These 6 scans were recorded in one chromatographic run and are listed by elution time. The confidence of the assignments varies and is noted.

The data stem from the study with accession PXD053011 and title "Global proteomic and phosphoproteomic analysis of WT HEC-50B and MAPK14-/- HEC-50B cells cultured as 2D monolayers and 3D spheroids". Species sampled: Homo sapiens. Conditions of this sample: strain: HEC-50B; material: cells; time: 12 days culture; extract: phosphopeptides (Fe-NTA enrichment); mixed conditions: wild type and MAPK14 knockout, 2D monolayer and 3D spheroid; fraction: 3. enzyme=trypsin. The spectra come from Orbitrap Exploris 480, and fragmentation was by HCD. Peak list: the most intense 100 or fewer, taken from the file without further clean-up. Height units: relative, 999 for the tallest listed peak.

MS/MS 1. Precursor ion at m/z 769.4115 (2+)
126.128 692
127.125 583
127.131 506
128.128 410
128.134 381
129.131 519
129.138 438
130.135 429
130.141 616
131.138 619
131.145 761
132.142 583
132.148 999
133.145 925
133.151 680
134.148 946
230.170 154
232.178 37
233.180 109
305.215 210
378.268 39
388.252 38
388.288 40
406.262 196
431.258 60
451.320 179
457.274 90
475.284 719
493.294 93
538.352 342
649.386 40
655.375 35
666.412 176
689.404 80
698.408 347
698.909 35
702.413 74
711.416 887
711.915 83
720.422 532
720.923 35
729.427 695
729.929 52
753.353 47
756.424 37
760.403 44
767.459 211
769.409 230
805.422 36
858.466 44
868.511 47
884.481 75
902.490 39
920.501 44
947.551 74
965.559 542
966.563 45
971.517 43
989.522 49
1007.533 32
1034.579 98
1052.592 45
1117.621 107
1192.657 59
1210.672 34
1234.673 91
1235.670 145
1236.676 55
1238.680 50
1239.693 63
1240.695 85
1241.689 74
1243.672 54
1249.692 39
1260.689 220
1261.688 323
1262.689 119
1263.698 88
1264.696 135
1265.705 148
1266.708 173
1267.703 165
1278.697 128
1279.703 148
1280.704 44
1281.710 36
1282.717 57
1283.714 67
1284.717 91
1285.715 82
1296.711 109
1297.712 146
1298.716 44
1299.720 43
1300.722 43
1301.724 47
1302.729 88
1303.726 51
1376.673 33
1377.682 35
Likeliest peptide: [TMTpro]-TS[Phospho]PTTQSK[TMTpro] (prob. 0.98)
Molecular formula: C50[13C]14H111N12[15N]4O24P; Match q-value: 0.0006; From protein: Telomere-associated protein RIF1 (RIF1, Q5UIP0)
Peaks accounted for: 451.32 is y1 | 538.35 is y2 | 666.41 is y3 | 767.46 is y4 | 868.51 is y5 | 965.56 is y6 | 406.26 is b1 | 649.39 is y3-NH3 | 947.55 is y6-H2O | 1034.58 is y7-H3PO4 | 475.28 is b2-H3PO4 | 753.35 is b4-H2O | 902.49 is b6-H3PO4 | 989.52 is b7-H3PO4 | 378.27 is a1 | 720.42 is parent-H3PO4++ | 760.40 is parent-H2O++ | 769.41 is parent++ | 305.22 is whole tag | 126.13 is reporter | 127.13 is reporter | 127.13 is reporter | 128.13 is reporter | 128.13 is reporter | 129.13 is reporter | 129.14 is reporter | 130.14 is reporter | 130.14 is reporter | 131.14 is reporter | 131.15 is reporter | 132.14 is reporter | 132.15 is reporter | 133.15 is reporter | 133.15 is reporter | 134.15 is reporter | 720.92 is parent-H3PO4++ isotope | 966.56 is y6 isotope

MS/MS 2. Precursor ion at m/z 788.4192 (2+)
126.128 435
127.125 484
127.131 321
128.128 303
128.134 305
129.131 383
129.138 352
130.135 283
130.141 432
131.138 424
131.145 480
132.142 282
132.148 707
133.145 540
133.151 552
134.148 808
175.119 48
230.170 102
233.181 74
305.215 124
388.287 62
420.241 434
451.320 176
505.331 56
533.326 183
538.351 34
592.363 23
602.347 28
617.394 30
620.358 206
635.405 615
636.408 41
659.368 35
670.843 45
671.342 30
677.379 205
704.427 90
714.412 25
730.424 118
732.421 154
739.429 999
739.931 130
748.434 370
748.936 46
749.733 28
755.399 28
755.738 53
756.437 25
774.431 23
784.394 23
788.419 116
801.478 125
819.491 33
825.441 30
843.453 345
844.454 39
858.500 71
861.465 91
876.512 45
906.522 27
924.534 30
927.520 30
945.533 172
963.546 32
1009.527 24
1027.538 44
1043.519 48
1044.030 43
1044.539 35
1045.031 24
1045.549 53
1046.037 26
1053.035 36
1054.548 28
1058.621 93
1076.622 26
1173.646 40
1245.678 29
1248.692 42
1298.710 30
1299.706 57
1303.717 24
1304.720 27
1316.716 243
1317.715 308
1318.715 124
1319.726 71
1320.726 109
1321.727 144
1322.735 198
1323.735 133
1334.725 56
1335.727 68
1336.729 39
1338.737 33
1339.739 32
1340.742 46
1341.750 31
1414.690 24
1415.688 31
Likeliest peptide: [TMTpro]-DISGPS[Phospho]PSK[TMTpro] (prob. 0.99)
Molecular formula: C53[13C]14H113N12[15N]4O24P; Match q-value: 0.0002; From protein: Methylthioribulose-1-phosphate dehydratase (APIP, Q96GX9)
Peaks accounted for: 451.32 is y1 | 538.35 is y2 | 635.41 is y3 | 1043.52 is y7 | 420.24 is b1 | 533.33 is b2 | 620.36 is b3 | 677.38 is b4 | 774.43 is b5 | 617.39 is y3-H2O | 704.43 is y4-H3PO4 | 784.39 is y4-H2O | 801.48 is y5-H3PO4 | 858.50 is y6-H3PO4 | 945.53 is y7-H3PO4 | 1058.62 is y8-H3PO4 | 602.35 is b3-H2O | 659.37 is b4-H2O | 843.45 is b6-H3PO4 | 1027.54 is b8-H3PO4 | 505.33 is a2 | 592.36 is a3 | 739.43 is parent-H3PO4++ | 788.42 is parent++ | 305.22 is whole tag | 126.13 is reporter | 127.13 is reporter | 127.13 is reporter | 128.13 is reporter | 128.13 is reporter | 129.13 is reporter | 129.14 is reporter | 130.14 is reporter | 130.14 is reporter | 131.14 is reporter | 131.15 is reporter | 132.14 is reporter | 132.15 is reporter | 133.15 is reporter | 133.15 is reporter | 134.15 is reporter | 636.41 is y3 isotope | 739.93 is parent-H3PO4++ isotope | 844.45 is b6-H3PO4 isotope

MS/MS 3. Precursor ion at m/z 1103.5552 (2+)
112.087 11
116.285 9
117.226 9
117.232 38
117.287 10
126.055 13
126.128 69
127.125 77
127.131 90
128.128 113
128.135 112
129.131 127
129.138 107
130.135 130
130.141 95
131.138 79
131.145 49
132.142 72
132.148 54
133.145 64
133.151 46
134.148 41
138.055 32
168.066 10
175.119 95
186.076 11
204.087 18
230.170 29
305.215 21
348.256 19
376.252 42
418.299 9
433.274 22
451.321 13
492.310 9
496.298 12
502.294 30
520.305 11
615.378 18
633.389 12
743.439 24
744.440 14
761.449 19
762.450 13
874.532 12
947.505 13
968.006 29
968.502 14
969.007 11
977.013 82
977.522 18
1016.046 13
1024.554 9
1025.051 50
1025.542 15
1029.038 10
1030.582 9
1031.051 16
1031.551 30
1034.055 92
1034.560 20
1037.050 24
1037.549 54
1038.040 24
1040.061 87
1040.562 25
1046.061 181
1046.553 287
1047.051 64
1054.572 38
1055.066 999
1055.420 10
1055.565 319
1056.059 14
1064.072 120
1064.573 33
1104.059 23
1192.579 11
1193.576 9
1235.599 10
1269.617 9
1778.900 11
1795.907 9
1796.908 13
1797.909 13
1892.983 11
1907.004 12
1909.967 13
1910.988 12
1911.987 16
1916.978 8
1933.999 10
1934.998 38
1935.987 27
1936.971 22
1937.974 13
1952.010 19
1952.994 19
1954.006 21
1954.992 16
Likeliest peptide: [TMTpro]-AGSLQLS[Phospho]SMSAGNSSLRR (prob. 0.45); or [TMTpro]-AGSLQLSS[Phospho]MSAGNSSLRR (prob. 0.25); or [TMTpro]-AGSLQLSSMSAGNSS[Phospho]LRR (prob. 0.05); or [TMTpro]-AGSLQLSSMSAGNS[Phospho]SLRR (prob. 0.05)
From protein: Cordon-bleu protein-like 1 (COBLL1, Q53SF7)
Peaks accounted for for the leading candidate: 175.12 is y1 | 947.51 is y9 | 376.25 is b1 | 433.27 is b2 | 520.31 is b3 | 633.39 is b4 | 761.45 is b5 | 874.53 is b6 | 502.29 is b3-H2O | 615.38 is b4-H2O | 743.44 is b5-H2O | 1030.58 is b8-H3PO4 | 1934.00 is b17-H3PO4 | 348.26 is a1 | 492.31 is a3 | 1054.57 is parent-H3PO4++ | 112.09 is R-NH3 immonium | 305.22 is whole tag | 126.13 is reporter | 127.13 is reporter | 127.13 is reporter | 128.13 is reporter | 128.14 is reporter | 129.13 is reporter | 129.14 is reporter | 130.14 is reporter | 130.14 is reporter | 131.14 is reporter | 131.15 is reporter | 132.14 is reporter | 132.15 is reporter | 133.15 is reporter | 133.15 is reporter | 134.15 is reporter | 744.44 is b5-H2O isotope | 762.45 is b5 isotope

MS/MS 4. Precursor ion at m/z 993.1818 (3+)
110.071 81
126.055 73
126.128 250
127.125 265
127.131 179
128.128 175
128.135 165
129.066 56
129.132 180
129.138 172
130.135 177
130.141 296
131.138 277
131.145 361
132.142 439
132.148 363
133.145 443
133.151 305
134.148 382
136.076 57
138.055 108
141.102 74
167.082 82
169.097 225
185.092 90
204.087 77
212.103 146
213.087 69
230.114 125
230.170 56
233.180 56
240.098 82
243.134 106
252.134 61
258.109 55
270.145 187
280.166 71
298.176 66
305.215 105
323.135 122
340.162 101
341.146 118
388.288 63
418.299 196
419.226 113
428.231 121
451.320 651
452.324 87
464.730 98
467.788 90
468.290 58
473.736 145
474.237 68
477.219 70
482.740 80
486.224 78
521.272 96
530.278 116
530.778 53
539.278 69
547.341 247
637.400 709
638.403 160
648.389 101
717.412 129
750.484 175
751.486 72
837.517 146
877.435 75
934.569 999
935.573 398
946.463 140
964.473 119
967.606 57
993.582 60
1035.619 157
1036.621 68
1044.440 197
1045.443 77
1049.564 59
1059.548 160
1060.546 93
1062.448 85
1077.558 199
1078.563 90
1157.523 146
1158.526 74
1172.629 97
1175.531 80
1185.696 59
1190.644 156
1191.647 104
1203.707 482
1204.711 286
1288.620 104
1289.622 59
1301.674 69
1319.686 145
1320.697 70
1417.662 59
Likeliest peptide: [TMTpro]-IETS[Phospho]C[Carbamidomethyl]SLLEQTQPATPSLWK[TMTpro] (prob. 0.98)
Molecular formula: C116[13C]14H212N27[15N]4O43PS; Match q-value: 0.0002; From protein: Nibrin (NBN, O60934)
Peaks accounted for: 451.32 is y1 | 637.40 is y2 | 750.48 is y3 | 837.52 is y4 | 934.57 is y5 | 467.79 is y5++ | 1035.62 is y6 | 1203.71 is y8 | 418.30 is b1 | 547.34 is b2 | 648.39 is b3 | 1062.45 is b6 | 1175.53 is b7 | 1288.62 is b8 | 1417.66 is b9 | 1185.70 is y8-H2O | 717.41 is b4-H3PO4 | 877.44 is b5-H3PO4 | 964.47 is b6-H3PO4 | 1044.44 is b6-H2O | 1077.56 is b7-H3PO4 | 1157.52 is b7-H2O | 1190.64 is b8-H3PO4 | 1319.69 is b9-H3PO4 | 141.10 is int PA-CO | 167.08 is int PS-H2O | 169.10 is int PA | 185.09 is int PS | 212.10 is int QT-H2O | 230.11 is int QT | 240.10 is int EQ-H2O | 243.13 is int LE | 252.13 is int PAT-H2O | 258.11 is int EQ | 270.15 is int PAT | 280.17 is int PSL-H2O | 298.18 is int PSL | 474.24 is int C[Carbamidomethyl]SLL | 305.22 is whole tag | 126.13 is reporter | 127.13 is reporter | 127.13 is reporter | 128.13 is reporter | 128.14 is reporter | 129.13 is reporter | 129.14 is reporter | 130.14 is reporter | 130.14 is reporter | 131.14 is reporter | 131.15 is reporter | 132.14 is reporter | 132.15 is reporter | 133.15 is reporter | 133.15 is reporter | 134.15 is reporter | 452.32 is y1 isotope | 468.29 is y5++ isotope | 638.40 is y2 isotope | 751.49 is y3 isotope | 935.57 is y5 isotope | 1036.62 is y6 isotope | 1045.44 is b6-H2O isotope | 1078.56 is b7-H3PO4 isotope | 1158.53 is b7-H2O isotope | 1191.65 is b8-H3PO4 isotope | 1204.71 is y8 isotope | 1289.62 is b8 isotope | 1320.70 is b9-H3PO4 isotope

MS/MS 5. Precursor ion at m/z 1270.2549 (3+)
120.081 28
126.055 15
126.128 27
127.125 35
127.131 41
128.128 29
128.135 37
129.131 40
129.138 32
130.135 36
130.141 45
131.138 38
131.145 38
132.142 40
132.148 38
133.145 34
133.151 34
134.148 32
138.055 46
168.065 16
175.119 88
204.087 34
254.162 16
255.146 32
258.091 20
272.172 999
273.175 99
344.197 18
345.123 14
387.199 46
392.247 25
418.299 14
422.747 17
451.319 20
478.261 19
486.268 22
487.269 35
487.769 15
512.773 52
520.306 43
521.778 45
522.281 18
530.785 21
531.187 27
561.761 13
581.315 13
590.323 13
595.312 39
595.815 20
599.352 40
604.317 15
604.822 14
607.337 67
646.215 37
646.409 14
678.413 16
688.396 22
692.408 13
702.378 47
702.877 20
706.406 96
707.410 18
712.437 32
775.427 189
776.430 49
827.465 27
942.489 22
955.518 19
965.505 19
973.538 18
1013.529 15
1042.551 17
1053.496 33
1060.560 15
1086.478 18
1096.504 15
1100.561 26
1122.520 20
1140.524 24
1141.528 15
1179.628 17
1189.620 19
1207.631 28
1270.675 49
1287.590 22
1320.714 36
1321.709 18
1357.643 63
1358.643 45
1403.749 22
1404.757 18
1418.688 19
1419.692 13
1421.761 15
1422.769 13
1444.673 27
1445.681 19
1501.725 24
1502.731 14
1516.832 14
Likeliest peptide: [TMTpro]-SQSVS[Phospho]PTSFLTISNEGSEESPC[Carbamidomethyl]SADDLLVDPR (prob. 0.95)
Molecular formula: C150[13C]7H252N39[15N]2O64PS; From protein: Protein FAM117B (FAM117B, Q6P1L5)
Peaks accounted for: 175.12 is y1 | 272.17 is y2 | 387.20 is y3 | 486.27 is y4 | 599.35 is y5 | 712.44 is y6 | 827.47 is y7 | 942.49 is y8 | 1013.53 is y9 | 1100.56 is y10 | 1357.64 is y12 | 1444.67 is y13 | 392.25 is b1 | 520.31 is b2 | 607.34 is b3 | 706.41 is b4 | 1418.69 is b10 | 254.16 is y2-H2O | 255.15 is y2-NH3 | 688.40 is b4-H2O | 775.43 is b5-H3PO4 | 973.54 is b7-H3PO4 | 1053.50 is b7-H2O | 1060.56 is b8-H3PO4 | 1140.52 is b8-H2O | 1207.63 is b9-H3PO4 | 1287.59 is b9-H2O | 1320.71 is b10-H3PO4 | 1421.76 is b11-H3PO4 | 1501.73 is b11-H2O | 678.41 is a4 | 258.09 is int PC[Carbamidomethyl] | 345.12 is int SPC[Carbamidomethyl] | 531.19 is int PC[Carbamidomethyl]SAD | 646.22 is int PC[Carbamidomethyl]SADD | 120.08 is F immonium | 126.13 is reporter | 127.13 is reporter | 127.13 is reporter | 128.13 is reporter | 128.14 is reporter | 129.13 is reporter | 129.14 is reporter | 130.14 is reporter | 130.14 is reporter | 131.14 is reporter | 131.15 is reporter | 132.14 is reporter | 132.15 is reporter | 133.15 is reporter | 133.15 is reporter | 134.15 is reporter | 273.18 is y2 isotope | 707.41 is b4 isotope | 776.43 is b5-H3PO4 isotope | 1141.53 is b8-H2O isotope | 1321.71 is b10-H3PO4 isotope | 1358.64 is y12 isotope | 1419.69 is b10 isotope | 1422.77 is b11-H3PO4 isotope | 1445.68 is y13 isotope | 1502.73 is b11-H2O isotope

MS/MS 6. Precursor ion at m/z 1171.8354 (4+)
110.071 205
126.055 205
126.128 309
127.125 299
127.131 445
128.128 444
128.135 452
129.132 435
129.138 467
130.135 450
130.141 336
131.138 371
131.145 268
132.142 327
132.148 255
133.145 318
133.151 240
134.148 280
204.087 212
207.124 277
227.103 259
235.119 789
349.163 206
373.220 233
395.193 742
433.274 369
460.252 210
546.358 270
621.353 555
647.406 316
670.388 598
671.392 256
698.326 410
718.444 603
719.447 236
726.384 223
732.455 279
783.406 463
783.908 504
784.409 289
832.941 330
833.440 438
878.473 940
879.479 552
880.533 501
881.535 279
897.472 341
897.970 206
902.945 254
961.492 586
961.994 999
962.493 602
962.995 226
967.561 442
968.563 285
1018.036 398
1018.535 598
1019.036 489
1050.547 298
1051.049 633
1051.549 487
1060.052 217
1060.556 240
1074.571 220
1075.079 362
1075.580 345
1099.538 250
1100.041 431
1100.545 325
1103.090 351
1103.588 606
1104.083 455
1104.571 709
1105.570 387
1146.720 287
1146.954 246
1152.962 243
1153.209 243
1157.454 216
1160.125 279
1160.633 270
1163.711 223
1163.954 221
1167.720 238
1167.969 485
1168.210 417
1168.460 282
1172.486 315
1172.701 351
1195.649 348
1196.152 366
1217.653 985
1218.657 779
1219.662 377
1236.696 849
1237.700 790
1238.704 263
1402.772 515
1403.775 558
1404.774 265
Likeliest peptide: [TMTpro]-QLTAC[Carbamidomethyl]PELPHNVQEILGLAPPAEPHS[Phospho]PS[Phospho]PTASPLPLSPTR (prob. 0.99)
Molecular formula: C195[13C]7H326N52[15N]2O67P2S; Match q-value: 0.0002; From protein: TBC1 domain family member 17 (TBC1D17, Q9HA65)
Peaks accounted for: 373.22 is y3 | 460.25 is y4 | 670.39 is y6 | 880.53 is y8 | 967.56 is y9 | 1236.70 is y12 | 433.27 is b1 | 546.36 is b2 | 647.41 is b3 | 718.44 is b4 | 878.47 is b5 | 1104.57 is b7 | 1217.65 is b8 | 726.38 is b10++ | 783.41 is b11++ | 832.94 is b12++ | 961.49 is b14++ | 1018.04 is b15++ | 1074.57 is b16++ | 1103.09 is b17++ | 1402.77 is y14-H3PO4 | 1099.54 is y21-H3PO4++ | 349.16 is int PHN | 395.19 is int PPAE | 110.07 is H immonium | 126.13 is reporter | 127.13 is reporter | 127.13 is reporter | 128.13 is reporter | 128.14 is reporter | 129.13 is reporter | 129.14 is reporter | 130.14 is reporter | 130.14 is reporter | 131.14 is reporter | 131.15 is reporter | 132.14 is reporter | 132.15 is reporter | 133.15 is reporter | 133.15 is reporter | 134.15 is reporter | 671.39 is y6 isotope | 719.45 is b4 isotope | 783.91 is b11++ isotope | 784.41 is b11++ 2nd isotope | 833.44 is b12++ isotope | 879.48 is b5 isotope | 881.54 is y8 isotope | 961.99 is b14++ isotope | 962.49 is b14++ 2nd isotope | 963.00 is b14++ 3rd isotope | 968.56 is y9 isotope | 1018.54 is b15++ isotope | 1019.04 is b15++ 2nd isotope | 1075.08 is b16++ isotope | 1075.58 is b16++ 2nd isotope | 1100.04 is y21-H3PO4++ isotope | 1100.55 is y21-H3PO4++ 2nd isotope | 1103.59 is b17++ isotope | 1104.08 is b17++ 2nd isotope | 1105.57 is b7 isotope | 1218.66 is b8 isotope | 1219.66 is b8 2nd isotope | 1237.70 is y12 isotope | 1238.70 is y12 2nd isotope | 1403.78 is y14-H3PO4 isotope | 1404.77 is y14-H3PO4 2nd isotope